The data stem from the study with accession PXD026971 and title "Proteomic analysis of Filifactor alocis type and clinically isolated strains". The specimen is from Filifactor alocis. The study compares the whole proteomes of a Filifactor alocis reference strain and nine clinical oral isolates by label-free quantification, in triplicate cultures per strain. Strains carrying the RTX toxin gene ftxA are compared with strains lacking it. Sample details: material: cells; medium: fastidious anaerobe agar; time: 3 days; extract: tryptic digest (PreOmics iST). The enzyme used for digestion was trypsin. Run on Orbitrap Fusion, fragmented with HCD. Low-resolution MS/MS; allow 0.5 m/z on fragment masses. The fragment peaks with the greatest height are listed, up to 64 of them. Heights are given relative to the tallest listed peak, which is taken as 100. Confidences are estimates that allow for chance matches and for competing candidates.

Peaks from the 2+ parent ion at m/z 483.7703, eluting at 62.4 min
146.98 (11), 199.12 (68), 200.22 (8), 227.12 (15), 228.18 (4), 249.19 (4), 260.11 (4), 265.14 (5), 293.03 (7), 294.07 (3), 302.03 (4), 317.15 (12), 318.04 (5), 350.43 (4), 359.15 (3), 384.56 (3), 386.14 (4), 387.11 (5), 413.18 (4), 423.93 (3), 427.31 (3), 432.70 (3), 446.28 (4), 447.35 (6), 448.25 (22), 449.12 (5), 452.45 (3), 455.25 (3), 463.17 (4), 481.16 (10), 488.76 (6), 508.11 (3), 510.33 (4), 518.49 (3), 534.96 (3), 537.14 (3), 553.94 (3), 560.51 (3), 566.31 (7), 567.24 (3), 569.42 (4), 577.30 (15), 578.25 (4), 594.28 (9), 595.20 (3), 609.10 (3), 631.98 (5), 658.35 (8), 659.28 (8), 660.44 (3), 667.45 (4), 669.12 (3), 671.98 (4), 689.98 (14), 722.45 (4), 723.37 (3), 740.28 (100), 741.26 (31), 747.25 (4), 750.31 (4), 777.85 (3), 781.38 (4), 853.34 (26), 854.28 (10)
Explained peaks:
  146.98 y1 +K
  260.11 y2 +I
  317.15 y3 +G
  448.25 y4 +M
  577.30 y5 +E
  740.28 y6 +Y
  853.34 y7 +L
  227.12 b2 +LL
  199.12 a2
  449.12 y4 iso1
  578.25 y5 iso1
  741.26 y6 iso1
  854.28 y7 iso1
Potential peptides: {"LLYEMGIK": 0.99}
Mods: none
Elemental formula: C45H75N9O12S
Monoisotopic mass: 965.5256 Da
Precursor mass error: +0.5 ppm
Explained intensity: 58%
Bonds covered: 7 of 7
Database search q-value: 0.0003
Protein match: Transcription antitermination protein NusB (nusB, D6GPT4)
Observed mass: 965.526 Da